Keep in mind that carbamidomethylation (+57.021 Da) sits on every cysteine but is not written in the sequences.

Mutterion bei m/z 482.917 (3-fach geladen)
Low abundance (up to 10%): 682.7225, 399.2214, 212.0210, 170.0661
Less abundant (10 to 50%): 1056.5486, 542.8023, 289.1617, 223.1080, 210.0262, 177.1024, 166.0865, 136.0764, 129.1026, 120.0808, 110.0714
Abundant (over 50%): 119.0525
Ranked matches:
1. KLTALDYHNPAGF | strong
Elemental formula: C67H99N17O19
Calculated mass: 1445.7303 Da
Bonds covered: 3 of 12
Organism: Homo sapiens
Annotated peaks:
- y1, 166.0865
- y2, 223.1080
- b9, 1056.5486
- H immonium, 110.0714
- F immonium, 120.0808
- Y immonium, 136.0764

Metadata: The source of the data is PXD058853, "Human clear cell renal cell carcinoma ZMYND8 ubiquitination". Source species: Homo sapiens. Recorded for this sample: strain: HEK293T; material: cell lysate immunoprecipitate; genotype: overexpression of tagged ZMYND8, ubiquitin and SPOP. Cleavage enzyme: trypsin. The measurements were made on LTQ Orbitrap Elite. Fragment peaks have been charge-reduced to 1+ wherever their charge could be determined.